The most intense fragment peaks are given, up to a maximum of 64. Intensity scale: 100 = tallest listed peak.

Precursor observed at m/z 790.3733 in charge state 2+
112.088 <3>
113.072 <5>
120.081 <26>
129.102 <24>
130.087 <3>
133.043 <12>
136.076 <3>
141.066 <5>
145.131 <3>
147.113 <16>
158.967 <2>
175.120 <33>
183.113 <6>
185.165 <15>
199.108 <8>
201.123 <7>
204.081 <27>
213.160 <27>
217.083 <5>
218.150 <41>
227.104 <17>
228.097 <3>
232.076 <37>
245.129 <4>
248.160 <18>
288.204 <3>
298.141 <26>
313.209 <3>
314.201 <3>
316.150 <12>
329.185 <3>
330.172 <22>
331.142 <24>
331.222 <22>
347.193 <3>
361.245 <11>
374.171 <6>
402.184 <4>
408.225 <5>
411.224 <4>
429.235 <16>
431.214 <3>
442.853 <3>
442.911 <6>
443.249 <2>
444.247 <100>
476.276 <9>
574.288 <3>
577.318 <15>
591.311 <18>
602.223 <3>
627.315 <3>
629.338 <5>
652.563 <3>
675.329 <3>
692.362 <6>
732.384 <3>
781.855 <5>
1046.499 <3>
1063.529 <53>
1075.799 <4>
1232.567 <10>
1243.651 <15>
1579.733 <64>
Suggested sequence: C(cam)AVADSC(cam)AVSLDRR
ID confidence: fairly high
Calculated mass: 1578.7243 Da | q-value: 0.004 | Protein match: Peptidase M20 dimerisation domain-containing protein (HMPREF9195_00458, A0AA87TFN8) | Observed mass: 1578.732 Da | Order not fixed by the main ion series: C1-A2, S6-D12
Fragment annotation:
imm. R-NH3 112.088
a1 133.043
y1 175.120
a2 204.081
b2 232.076
int. SLD-H2O 298.141
y2-H2O 313.209
int. SLD 316.150
b3 331.142
y2 331.222
b4 402.184
y5-NH3 629.338
precursor-NH3(2+) 781.855
y9-NH3 1046.499
y9 1063.529
y11-NH3 1232.567
precursor 1579.733

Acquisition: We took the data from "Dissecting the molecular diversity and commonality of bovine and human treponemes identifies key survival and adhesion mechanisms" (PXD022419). Sample conditions: organism: Treponema sp. T19; material: cell pellet. Cleavage enzyme: trypsin. Instrument for these spectra: Q Exactive.